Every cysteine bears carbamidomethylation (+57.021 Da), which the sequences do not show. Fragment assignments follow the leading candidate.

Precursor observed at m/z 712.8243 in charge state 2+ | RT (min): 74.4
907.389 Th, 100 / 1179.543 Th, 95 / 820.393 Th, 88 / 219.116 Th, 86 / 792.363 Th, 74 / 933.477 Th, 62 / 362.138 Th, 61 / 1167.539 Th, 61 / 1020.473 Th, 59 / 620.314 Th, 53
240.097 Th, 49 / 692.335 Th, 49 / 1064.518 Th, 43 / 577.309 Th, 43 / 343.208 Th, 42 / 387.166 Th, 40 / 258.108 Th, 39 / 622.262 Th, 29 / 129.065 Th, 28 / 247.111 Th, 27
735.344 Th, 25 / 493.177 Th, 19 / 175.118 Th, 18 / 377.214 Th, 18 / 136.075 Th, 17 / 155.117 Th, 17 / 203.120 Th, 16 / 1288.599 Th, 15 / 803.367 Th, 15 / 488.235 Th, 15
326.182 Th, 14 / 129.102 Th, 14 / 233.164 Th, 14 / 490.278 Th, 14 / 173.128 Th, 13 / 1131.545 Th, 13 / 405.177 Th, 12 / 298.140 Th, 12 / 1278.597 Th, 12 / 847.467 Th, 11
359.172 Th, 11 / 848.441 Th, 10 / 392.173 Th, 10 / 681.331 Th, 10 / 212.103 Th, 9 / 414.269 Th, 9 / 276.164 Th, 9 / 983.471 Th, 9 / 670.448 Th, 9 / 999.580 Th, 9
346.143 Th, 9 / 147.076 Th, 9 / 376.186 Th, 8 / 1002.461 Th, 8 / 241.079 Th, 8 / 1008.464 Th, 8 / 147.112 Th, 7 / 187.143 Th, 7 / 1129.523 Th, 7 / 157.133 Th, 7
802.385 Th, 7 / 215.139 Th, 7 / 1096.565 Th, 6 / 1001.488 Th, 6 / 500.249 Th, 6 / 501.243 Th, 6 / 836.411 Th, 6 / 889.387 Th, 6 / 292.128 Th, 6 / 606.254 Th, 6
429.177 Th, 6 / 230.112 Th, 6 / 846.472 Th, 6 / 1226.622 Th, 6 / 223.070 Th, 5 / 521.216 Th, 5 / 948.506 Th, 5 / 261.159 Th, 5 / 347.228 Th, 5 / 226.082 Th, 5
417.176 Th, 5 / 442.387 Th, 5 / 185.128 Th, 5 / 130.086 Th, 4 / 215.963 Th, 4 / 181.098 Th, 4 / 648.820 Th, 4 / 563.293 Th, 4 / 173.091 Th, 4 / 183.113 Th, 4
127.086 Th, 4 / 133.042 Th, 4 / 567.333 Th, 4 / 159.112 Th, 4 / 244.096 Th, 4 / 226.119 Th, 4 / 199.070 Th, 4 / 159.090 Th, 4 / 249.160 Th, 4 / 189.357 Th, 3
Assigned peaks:
159.090 W immonium
230.112 a(2)
240.097 b(2)-18
241.079 b(2)-17
258.108 b(2)
276.164 y(2)
359.172 y(6)-18^2
376.186 int FLD
377.214 y(3)
387.166 b(3)-18
405.177 b(3)
500.249 b(4)-18
563.293 y(4)
620.314 y(5)
735.344 y(6)
792.363 y(7)
889.387 y(8)-18
907.389 y(8)
1002.461 y(9)-18
1020.473 y(9)
1167.539 y(10)
Best candidate: EQFLDGDGWTSR[+14.0157] (about even, 45%)
Precursor neutral mass: 1423.634 Da

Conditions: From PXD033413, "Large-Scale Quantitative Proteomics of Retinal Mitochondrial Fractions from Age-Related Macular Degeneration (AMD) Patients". The sample was obtained from Homo sapiens. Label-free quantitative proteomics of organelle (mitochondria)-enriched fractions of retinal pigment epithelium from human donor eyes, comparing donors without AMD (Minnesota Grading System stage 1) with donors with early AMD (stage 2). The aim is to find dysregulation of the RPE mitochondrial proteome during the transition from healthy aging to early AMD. The sample: material: retinal pigment epithelium, organelle-enriched fraction; clinical group: early AMD (Minnesota Grading System stage 2). Digestion protease: trypsin. Acquisition was done on Orbitrap Fusion Lumos.